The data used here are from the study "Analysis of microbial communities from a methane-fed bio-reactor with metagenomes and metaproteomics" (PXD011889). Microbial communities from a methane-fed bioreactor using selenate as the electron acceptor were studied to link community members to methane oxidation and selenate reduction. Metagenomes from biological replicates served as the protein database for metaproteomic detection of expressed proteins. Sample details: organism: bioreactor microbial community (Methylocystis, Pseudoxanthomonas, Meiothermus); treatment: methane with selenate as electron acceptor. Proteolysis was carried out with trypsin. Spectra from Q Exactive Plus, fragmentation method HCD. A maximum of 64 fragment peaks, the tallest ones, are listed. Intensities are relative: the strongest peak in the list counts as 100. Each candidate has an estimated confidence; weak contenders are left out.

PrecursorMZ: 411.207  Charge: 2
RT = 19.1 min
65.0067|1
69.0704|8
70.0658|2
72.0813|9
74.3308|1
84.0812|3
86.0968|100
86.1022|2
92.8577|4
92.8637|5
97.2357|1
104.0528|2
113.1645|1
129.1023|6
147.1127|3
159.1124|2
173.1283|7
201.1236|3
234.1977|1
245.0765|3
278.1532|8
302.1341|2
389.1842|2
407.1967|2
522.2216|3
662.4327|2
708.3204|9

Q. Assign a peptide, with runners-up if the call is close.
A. ISVDEMK
Estimated probability: 99%

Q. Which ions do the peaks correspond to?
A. 147.1127 (y1) | 278.1532 (y2) | 407.1967 (y3) | 522.2216 (y4) | 708.3204 (y6) | 201.1236 (b2) | 129.1023 (y1-H2O) | 389.1842 (y3-H2O) | 173.1283 (a2) | 245.0765 (DE internal) | 302.1341 (SVD internal) | 72.0813 (Imm-V) | 84.0812 (Imm-K-NH3) | 86.0968 (Imm-L/I) | 104.0528 (Imm-M)

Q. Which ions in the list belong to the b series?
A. b2.